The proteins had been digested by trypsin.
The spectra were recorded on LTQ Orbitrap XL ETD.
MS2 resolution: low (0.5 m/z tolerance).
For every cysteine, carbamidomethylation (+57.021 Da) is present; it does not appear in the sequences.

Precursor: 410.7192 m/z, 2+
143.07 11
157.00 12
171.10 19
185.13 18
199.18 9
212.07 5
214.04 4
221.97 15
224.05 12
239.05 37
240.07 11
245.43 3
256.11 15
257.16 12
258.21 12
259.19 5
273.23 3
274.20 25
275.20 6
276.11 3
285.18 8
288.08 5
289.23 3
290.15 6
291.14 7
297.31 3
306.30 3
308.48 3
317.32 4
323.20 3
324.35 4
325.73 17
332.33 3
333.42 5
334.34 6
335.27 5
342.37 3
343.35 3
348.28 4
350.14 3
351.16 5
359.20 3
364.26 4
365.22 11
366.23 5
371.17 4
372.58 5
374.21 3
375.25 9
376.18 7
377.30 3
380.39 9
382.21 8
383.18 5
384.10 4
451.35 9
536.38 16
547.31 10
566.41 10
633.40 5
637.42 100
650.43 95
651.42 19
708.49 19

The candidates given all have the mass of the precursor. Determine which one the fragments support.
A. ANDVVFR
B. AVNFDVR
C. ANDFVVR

AVNFDVR, listed as B.

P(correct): 90%
Explained peaks: y2 274.20, y4 536.38, y5 650.43, y5²⁺ 325.73, y6²⁺ 375.25, b2 171.10, b3 285.18, b5 547.31, y2-H2O 256.11, y5-NH3 633.40, a2 143.07, y5 isotope 651.42